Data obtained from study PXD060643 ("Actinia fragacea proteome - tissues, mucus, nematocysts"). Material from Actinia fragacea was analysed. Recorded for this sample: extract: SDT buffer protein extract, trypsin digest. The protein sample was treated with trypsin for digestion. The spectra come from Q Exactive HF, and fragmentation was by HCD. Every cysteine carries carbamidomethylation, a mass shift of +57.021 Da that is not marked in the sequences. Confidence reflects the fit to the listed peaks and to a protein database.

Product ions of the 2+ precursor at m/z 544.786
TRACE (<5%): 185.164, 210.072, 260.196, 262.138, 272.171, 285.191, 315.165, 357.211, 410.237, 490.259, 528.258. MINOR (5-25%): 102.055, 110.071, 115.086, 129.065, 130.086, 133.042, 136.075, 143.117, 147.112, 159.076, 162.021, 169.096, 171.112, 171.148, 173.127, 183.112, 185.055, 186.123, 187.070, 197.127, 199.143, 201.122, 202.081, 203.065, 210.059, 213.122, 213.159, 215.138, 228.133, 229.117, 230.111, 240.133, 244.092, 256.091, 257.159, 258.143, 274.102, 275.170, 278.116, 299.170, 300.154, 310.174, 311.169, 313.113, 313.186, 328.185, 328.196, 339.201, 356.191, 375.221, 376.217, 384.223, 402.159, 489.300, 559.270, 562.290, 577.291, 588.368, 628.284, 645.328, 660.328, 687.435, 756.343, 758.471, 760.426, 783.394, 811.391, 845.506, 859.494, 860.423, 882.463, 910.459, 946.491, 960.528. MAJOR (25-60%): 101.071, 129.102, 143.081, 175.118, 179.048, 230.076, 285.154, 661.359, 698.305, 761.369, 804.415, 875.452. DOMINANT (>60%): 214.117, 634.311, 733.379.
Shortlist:
#1 AAAAAVGSLSDR - 0.99
Modifications: none
Monoisotopic mass: 1087.5622 Da
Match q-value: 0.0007
Protein match: Clustered mitochondria protein homolog (LOC116288106, A0A6P8HDI2)
Location: 740-751
Order not fixed by the main ion series: L9-D11
Matched peaks:
115.086 a2
143.081 b2
175.118 y1
186.123 a3
214.117 b3
228.133 int AVG
240.133 int GSL-H2O
257.159 a4
258.143 int GSL
285.154 b4
299.170 int AAVG
313.186 int AAAV
315.165 int AVGS
328.196 a5
356.191 b5
357.211 int VGSL
490.259 y4
577.291 y5
634.311 y6
733.379 y7
804.415 y8
875.452 y9
946.491 y10
Likely co-fragmented peptide: GADSAVVITQK, 2+, precursor 544.80. Ions: b2 129.065, y1 147.112, b3 244.092, y2 275.170, y3 376.217, b5 402.159, y4 489.300, y5 588.368, y6 687.435, y7 758.471, y8 845.506, y9 960.528